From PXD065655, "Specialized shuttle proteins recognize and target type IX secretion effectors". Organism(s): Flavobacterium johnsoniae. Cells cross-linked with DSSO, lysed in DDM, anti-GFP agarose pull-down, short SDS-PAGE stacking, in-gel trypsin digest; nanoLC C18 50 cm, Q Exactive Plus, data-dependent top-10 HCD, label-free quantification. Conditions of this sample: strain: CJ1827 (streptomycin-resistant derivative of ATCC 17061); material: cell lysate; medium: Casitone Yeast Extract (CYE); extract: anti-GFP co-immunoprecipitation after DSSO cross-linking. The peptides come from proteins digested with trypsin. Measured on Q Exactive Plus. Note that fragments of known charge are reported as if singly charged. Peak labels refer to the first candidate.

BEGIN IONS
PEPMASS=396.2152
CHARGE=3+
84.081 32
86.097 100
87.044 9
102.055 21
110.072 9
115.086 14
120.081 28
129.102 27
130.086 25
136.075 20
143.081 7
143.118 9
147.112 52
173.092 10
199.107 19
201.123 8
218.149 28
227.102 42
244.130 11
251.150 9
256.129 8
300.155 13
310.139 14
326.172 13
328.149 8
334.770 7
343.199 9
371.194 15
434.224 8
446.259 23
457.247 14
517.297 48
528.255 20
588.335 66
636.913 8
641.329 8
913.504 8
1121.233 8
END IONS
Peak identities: 147.112 (y1), 218.149 (y2), 446.259 (y4), 517.297 (y5), 588.335 (y6), 913.504 (y9), 457.247 (y9²⁺), 173.092 (b2), 371.194 (b4), 129.102 (y1-H2O), 130.086 (y1-NH3), 201.123 (y2-NH3), 256.129 (b3-H2O), 343.199 (a4), 115.086 (int(AA-CO)), 143.081 (int(AA)), 199.107 (int(TP)), 227.102 (int(PE)), 300.155 (int(TTP)), 310.139 (int(TPE-H2O)), 326.172 (int(PEV)), 328.149 (int(TPE)), 84.081 (imm K-NH3), 86.097 (imm L/I), 102.055 (imm E)
Best candidate: ATTPEVAADLAK
Reliability: high, 99%
Chemical formula: C51H87N13O19
Precursor mass error: -0.3 ppm
Matched intensity: 80%
Backbone bonds with an ion: 8 of 11
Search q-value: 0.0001
Neutral mass: 1185.624 Da